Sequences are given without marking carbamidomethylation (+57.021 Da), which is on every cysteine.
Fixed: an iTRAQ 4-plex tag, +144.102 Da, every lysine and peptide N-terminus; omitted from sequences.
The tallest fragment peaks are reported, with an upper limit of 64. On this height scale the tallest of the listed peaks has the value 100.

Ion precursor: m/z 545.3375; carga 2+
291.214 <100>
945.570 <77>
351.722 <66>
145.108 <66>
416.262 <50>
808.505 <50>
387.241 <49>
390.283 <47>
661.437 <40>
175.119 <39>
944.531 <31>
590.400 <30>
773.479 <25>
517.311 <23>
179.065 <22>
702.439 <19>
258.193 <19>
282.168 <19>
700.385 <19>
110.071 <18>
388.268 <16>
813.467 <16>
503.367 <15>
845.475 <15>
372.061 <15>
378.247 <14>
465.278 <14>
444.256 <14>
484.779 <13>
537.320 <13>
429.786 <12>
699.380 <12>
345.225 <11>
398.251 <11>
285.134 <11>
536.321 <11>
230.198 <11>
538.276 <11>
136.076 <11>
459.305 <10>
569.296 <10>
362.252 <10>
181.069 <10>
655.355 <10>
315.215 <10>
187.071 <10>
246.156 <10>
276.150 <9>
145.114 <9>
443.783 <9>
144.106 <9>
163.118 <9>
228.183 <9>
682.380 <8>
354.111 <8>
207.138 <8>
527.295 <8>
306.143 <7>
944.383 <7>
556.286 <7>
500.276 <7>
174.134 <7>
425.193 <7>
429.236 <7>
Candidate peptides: {"HFASIVK": "very strong"}
Modified residues: only the fixed ones | Chemical formula: C46[13C]6H84N12[15N]2O11 | Theoretical neutral mass: 1088.6586 Da | Error: +1.7 ppm | Explained intensity: 35% | Backbone bonds with an ion: 6 of 6 | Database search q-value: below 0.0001 | Neutral mass: 1088.660 Da
Interpreted peaks: imm. H (110.071); whole tag (145.108); b1 (282.168); y1 (291.214); int. FAS (306.143); y2 (390.283); b2 (429.236); b3 (500.276); y3 (503.367); b4-H2O (569.296); y4 (590.400); y5 (661.437); b5-H2O (682.380); b5 (700.385); y6 (808.505)

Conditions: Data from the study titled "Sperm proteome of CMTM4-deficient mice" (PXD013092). The sample derives from Mus musculus. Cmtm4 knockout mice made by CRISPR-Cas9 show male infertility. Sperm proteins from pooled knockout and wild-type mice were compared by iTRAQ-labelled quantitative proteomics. Conditions of this sample: material: sperm; itraq mix: Cmtm4 knockout and wild type. Proteins were proteolysed with trypsin. Source instrument: Q Exactive.